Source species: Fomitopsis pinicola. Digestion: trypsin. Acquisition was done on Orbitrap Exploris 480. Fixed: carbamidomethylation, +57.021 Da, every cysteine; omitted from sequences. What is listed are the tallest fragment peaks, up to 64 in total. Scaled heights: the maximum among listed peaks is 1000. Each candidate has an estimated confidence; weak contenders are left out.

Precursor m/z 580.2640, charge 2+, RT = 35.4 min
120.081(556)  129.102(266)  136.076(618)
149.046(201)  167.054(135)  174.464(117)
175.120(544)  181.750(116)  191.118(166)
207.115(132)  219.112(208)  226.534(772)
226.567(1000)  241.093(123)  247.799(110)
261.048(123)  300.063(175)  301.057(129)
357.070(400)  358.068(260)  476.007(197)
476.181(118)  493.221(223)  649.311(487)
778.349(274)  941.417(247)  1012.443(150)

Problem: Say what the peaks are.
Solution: y1 +R 175.120 | y4 +GTC 493.221 | y6 +GV 649.311 | y7 +E 778.349 | y8 +Y 941.417 | y9 +A 1012.443 | b2 +FA 219.112 | a2 191.118 | immonium F 120.081 | immonium Y 136.076

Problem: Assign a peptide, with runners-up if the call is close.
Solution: FAYEGVGTCR
Certainty: very strong